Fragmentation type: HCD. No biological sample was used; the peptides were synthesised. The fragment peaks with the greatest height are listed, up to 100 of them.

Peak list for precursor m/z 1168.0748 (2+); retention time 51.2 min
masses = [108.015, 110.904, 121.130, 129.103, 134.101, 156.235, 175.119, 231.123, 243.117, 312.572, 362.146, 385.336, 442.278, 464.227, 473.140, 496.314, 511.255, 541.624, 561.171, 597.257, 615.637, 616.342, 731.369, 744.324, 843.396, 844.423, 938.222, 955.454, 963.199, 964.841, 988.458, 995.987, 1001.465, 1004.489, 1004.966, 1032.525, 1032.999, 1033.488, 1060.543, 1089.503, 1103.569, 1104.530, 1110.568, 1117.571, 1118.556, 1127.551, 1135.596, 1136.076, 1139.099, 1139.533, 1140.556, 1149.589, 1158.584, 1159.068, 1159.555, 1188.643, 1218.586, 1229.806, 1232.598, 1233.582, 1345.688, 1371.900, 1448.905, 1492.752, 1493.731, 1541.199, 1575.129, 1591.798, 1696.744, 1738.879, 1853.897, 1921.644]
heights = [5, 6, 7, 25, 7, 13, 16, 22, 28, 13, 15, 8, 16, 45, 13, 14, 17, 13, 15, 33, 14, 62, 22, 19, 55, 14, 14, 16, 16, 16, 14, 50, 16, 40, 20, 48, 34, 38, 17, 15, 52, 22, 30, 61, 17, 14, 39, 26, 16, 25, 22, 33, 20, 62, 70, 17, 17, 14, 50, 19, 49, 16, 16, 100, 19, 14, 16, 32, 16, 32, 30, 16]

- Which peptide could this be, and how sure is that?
  * DTKHDFVFLDIC(cam)IDSSPIGR, probability 0.99

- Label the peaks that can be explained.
  * 175.119 = y1+
* 442.278 = y4+
* 464.227 = b4-H2O+
* 597.257 = b5+
* 616.342 = y6+
* 731.369 = y7+
* 744.324 = b6+
* 843.396 = b7+
* 995.987 = y17++
* 1004.489 = y9+
* 1103.569 = b9+
* 1110.568 = y19++
* 1117.571 = y10+
* 1159.068 = precursor-H2O++
* 1159.555 = precursor-NH3++
* 1218.586 = b10+
* 1232.598 = y11+
* 1345.688 = y12+
* 1492.752 = y13+
* 1591.798 = y14+
* 1738.879 = y15+
* 1853.897 = y16+

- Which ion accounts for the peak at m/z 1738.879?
  The m/z 1738.879 peak is y15+, meaning the last 15 residues (FVFLDICIDSSPIGR), charge 1+.

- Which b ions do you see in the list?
  b5, b6, b7, b9 and b10.